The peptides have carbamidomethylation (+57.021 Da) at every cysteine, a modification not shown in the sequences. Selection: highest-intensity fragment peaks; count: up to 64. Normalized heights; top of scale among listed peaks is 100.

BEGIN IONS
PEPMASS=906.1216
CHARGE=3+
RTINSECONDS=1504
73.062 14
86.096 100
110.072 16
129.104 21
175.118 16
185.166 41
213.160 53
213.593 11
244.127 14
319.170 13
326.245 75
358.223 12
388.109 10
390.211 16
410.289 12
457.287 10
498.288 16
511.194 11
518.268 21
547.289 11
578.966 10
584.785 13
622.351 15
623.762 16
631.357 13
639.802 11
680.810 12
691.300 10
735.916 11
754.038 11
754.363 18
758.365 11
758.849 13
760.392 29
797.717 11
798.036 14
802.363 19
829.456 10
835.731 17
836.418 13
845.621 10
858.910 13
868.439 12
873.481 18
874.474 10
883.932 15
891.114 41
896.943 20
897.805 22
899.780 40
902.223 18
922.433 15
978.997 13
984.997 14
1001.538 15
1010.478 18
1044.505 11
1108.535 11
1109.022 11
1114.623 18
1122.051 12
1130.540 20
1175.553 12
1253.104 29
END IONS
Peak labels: y1 (175.118) | y3 (319.170) | y4 (390.211) | y5 (518.268) | y6 (631.357) | y7 (760.392) | y8 (873.481) | y9 (1001.538) | y10 (1114.623) | y13++ (735.916) | y20++ (1130.540) | y21+++ (797.717) | b2 (213.160) | b3 (326.245) | b4 (457.287) | b10++ (547.289) | b16++ (922.433) | b17++ (978.997) | y20-NH3++ (1122.051) | a2 (185.166) | internal DK (244.127) | imm L/I (86.096) | imm H (110.072)
Call: IVLMPVH(+15.99)TDADIDKIQLEIQAGSR + a calcium ion in place of two protons (+37.947 Da) (site open) - tentative, 50%; IVLMP(+15.99)VHTDADIDKIQLEIQAGSR with a calcium ion in place of two protons (+37.947 Da) (unlocalised) - speculative, 35%
Too few site-determining ions to place the modification firmly.
Neutral mass: 2715.343 Da

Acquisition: The digestion used trypsin. Fragmentation mode: CID.